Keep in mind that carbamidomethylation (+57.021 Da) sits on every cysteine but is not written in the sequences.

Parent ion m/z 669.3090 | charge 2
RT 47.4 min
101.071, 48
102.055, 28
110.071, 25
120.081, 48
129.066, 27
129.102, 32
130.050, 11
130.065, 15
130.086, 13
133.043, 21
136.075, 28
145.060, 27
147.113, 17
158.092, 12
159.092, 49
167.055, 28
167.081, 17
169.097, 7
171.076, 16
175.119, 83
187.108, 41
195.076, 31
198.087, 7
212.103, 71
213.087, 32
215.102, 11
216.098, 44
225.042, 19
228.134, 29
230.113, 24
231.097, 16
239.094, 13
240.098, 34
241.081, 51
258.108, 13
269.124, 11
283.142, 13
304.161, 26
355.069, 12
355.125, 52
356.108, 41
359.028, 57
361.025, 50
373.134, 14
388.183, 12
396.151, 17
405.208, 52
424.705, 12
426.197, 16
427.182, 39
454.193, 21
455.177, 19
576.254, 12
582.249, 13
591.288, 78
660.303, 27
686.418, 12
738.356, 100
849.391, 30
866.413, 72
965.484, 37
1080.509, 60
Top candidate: QEDVQFWTER - very high
Calculated mass: 1336.6048 Da | Mass error: -1.0 ppm | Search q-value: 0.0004 | Protein match: Out at first protein homolog (Oaf, Q8QZR4) | Residues: 185-194 | Species: Mus musculus | Neutral mass: 1336.603 Da
Ions assigned: 101.071 a1, 102.055 imm(E), 120.081 imm(F), 158.092 y1-NH3, 159.092 imm(W), 175.119 y1, 187.108 DV-CO internal, 213.087 TE-H2O internal, 215.102 DV internal, 228.134 VQ internal, 230.113 a2, 231.097 TE internal, 240.098 b2-H2O, 241.081 b2-NH3, 258.108 b2, 304.161 y2, 355.125 b3-H2O, 356.108 b3-NH3, 373.134 b3, 388.183 y3-NH3, 405.208 y3, 424.705 y6-H2O^2, 454.193 b4-H2O, 455.177 b4-NH3, 582.249 b5-H2O, 591.288 y4, 660.303 precursor-H2O^2, 738.356 y5, 849.391 y6-NH3, 866.413 y6, 965.484 y7, 1080.509 y8

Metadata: The sample originates from Mus musculus. Sample details: strain: CD1; material: plasma; extract: heparin-bound fraction; health: normal pancreas. Protease for the digest: trypsin. Tandem mass spectra were obtained on Q Exactive.